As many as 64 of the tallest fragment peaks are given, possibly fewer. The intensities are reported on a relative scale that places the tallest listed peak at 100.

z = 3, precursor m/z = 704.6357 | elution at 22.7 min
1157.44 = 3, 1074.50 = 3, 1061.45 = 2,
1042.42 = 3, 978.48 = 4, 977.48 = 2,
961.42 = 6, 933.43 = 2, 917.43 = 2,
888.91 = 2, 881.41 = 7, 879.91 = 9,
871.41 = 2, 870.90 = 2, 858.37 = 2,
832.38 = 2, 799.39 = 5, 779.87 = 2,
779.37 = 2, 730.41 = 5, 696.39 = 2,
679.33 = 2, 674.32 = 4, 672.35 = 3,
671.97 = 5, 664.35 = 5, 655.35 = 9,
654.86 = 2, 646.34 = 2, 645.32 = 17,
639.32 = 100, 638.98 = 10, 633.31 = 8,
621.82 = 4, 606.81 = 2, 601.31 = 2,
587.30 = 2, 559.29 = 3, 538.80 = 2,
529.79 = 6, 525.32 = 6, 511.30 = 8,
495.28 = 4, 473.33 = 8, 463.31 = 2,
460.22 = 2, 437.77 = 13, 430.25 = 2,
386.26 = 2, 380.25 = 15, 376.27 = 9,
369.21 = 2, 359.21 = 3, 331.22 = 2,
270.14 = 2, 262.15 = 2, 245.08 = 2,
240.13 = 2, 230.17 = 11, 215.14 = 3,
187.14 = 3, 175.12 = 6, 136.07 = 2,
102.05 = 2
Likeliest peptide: [TMT6plex]-EAEDS[Phospho]DS[Phospho]DDNIK[TMT6plex]R
Probability correct: 99%
Elemental formula: C73[13C]8H134N20[15N]2O39P2 | Monoisotopic mass: 2110.8863 Da | Mass error: -0.5 ppm | Intensity explained: 21% | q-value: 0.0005 | Source protein: Protein IWS1 homolog (IWS1, Q96ST2) | Location: 507-519 | Protein's organism: Homo sapiens | Precursor neutral mass: 2110.885 Da
Marked peaks: imm E (102.05) | y1 (175.12) | intact tag (230.17) | a1 (331.22) | b1 (359.21) | y4++ (380.25) | b2 (430.25) | y5++ (437.77) | y6++ (495.28) | y7-H3PO4++ (529.79) | b3 (559.29) | y8-H3PO4++ (587.30) | prec-H3PO4+++ (671.97) | b4 (674.32) | b6-H3PO4 (858.37)

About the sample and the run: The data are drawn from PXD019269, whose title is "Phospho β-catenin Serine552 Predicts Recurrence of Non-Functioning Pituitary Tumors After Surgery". This one is from Homo sapiens. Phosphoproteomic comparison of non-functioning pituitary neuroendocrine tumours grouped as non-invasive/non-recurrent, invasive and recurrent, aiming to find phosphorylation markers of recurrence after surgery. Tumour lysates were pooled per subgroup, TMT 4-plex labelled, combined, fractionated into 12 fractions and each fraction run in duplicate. The sample: material: pituitary tumour tissue; clinical group: non-functioning pituitary tumour; extract: TiO2 phosphopeptide enrichment; tmt channels: non-invasive/non-recurrent (126), invasive (127, 129), recurrent (130); fraction: bRPLC fraction 12. Proteolysis: trypsin. Fragmentation: HCD; instrument: LTQ Orbitrap.